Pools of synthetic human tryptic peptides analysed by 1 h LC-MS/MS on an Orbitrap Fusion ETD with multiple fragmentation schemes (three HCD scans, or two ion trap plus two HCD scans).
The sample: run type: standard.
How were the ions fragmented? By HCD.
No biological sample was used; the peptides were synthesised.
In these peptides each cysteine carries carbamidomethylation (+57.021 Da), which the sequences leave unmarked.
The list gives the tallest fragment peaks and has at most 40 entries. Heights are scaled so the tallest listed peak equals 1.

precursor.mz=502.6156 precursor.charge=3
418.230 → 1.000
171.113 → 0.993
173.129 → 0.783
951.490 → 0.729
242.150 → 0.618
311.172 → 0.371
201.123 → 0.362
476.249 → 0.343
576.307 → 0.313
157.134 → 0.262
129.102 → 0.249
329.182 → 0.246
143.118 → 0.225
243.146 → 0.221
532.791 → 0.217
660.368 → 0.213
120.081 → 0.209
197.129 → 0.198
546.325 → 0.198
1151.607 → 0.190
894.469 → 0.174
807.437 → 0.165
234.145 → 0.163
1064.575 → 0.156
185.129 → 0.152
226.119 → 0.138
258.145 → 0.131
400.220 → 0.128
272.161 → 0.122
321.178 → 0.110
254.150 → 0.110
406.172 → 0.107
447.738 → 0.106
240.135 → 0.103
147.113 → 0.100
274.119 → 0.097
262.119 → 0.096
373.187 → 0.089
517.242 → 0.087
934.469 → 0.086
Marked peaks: y1 +K (147.113), y2 +S (234.145), y3 +S (321.178), y4 +P (418.230), y5 +K (546.325), y6 +N (660.368), y7 +F (807.437), y8 +S (894.469), y8++ (447.738), y9 +G (951.490), y9++ (476.249), y10 +L (1064.575), y10++ (532.791), y11 +S (1151.607), y11++ (576.307), b2 +LG (171.113), b3 +A (242.150), y1-H2O (129.102), y4-H2O (400.220), y9-NH3 (934.469), a2 (143.118), AL-CO internal (157.134), LS-CO internal (173.129), AL internal (185.129), LS internal (201.123), SLG-H2O internal (240.135), NK internal (243.146), ALS-H2O internal (254.150), SLG internal (258.145), FN internal (262.119), ALS internal (272.161), GALS internal (329.182), GSFN internal (406.172), immonium F (120.081)
Best match: LGALSLGSFNKPSSK (99%)
Elemental formula: C67H112N18O21
Observed mass: 1504.825 Da
Order taken from the database: L1-G2